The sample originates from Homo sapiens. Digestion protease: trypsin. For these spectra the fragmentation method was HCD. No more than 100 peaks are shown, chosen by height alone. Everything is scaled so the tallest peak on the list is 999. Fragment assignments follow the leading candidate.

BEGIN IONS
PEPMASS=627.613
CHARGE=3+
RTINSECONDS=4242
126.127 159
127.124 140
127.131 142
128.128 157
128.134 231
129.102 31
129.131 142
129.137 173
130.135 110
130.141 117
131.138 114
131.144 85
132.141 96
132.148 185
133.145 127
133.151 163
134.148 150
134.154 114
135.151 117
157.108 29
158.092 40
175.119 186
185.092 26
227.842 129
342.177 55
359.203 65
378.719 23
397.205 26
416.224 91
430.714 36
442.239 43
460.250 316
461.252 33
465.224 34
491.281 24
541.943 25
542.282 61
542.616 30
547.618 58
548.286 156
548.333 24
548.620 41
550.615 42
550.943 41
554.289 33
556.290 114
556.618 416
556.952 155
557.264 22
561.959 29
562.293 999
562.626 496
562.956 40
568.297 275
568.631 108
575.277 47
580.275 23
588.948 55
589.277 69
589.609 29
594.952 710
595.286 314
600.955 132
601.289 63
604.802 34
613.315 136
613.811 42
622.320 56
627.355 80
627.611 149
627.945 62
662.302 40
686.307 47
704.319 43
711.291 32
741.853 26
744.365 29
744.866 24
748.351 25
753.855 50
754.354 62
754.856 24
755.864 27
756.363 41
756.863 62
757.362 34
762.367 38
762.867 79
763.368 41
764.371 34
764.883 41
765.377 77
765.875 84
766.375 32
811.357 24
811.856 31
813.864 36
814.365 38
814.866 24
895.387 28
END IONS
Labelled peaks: 175.119: y1 +R, 359.203: y3 +PS, 460.250: y4 +T, 575.277: y5 +D, 704.319: y6 +E, 430.714: y7++ +R, 711.291: b8++, 157.108: y1-H2O, 158.092: y1-NH3, 342.177: y3-NH3, 442.239: y4-H2O, 557.264: y5-H2O, 686.307: y6-H2O, 465.224: y8-H3PO4++, 378.719: b4-H3PO4++, 662.302: b8-H3PO4++, 594.952: parent-H3PO4+++, 627.611: parent+++, 126.127: tag reporter, 127.124: tag reporter, 127.131: tag reporter, 128.128: tag reporter, 128.134: tag reporter, 129.131: tag reporter, 129.137: tag reporter, 130.135: tag reporter, 130.141: tag reporter, 131.138: tag reporter, 131.144: tag reporter, 132.141: tag reporter, 132.148: tag reporter, 133.145: tag reporter, 133.151: tag reporter, 134.148: tag reporter, 134.154: tag reporter, 135.151: tag reporter, 461.252: y4 M+1, 595.286: parent-H3PO4+++ M+1, 627.945: parent+++ M+1
Plausible peptides:
  (+304.21)-ERPS(+79.97)S(+79.97)REDTPSR (0.99)
Modified residues: a TMTpro tag on the N-terminus, phosphorylation on S4 and phosphorylation on S5; Formula: C63[13C]7H120N22[15N]2O32P2; Bonds covered: 6 of 11; Organism: Homo sapiens; Precursor neutral mass: 1879.817 Da